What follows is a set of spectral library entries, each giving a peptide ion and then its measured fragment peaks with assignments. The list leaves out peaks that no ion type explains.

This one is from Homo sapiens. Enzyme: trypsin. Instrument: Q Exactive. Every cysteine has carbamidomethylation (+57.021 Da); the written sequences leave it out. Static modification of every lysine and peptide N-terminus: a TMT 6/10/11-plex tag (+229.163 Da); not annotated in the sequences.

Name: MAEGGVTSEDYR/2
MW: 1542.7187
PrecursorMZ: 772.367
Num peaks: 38
112.087 4 imm(R-NH3)
136.075 21 imm(Y)
157.108 2 y1-H2O
158.092 12 y1-NH3
171.076 2 internal TS-H2O
175.119 29 y1
189.086 3 internal TS
217.081 2 internal SE
230.170 71 intact tag
245.076 2 internal ED
315.129 2 internal AEGG
315.166 2 internal GGVT
320.171 2 y2-H2O
321.155 13 y2-NH3
332.108 3 internal SED
333.215 15 a1
338.181 100 y2
361.210 22 b1
404.251 5 a2
432.247 13 b2
433.156 2 internal TSED
436.182 3 y3-NH3
453.208 5 y3
533.293 6 a3
561.290 11 b3
618.310 7 b4
647.336 3 a5
675.331 25 b5
746.404 9 a6
774.399 12 b6
875.448 5 b7
926.422 2 y8
962.481 2 b8
983.440 8 y9
1091.523 2 b9
1112.480 2 y10
1183.520 5 y11
1206.547 8 b10
Reliability: 0.99

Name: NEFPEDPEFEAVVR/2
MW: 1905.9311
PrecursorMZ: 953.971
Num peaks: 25
120.080 23 imm(F)
158.092 8 y1-NH3
175.118 40 y1
199.108 13 internal PE-CO
227.102 20 internal PE
230.169 48 intact tag
257.160 9 y2-NH3
277.117 10 internal EF
316.217 12 a1
342.129 19 internal PED
344.211 30 b1
348.154 7 internal FEA
374.170 10 internal EFP
444.292 21 y4
445.259 36 a2
473.254 62 b2
503.216 6 internal EFPE
568.226 6 internal PEDPE
574.251 17 internal PEFEA
592.327 12 a3
620.324 30 b3
720.401 11 y6
946.496 100 y8
961.444 36 b6
1187.539 7 b8
Reliability: 0.99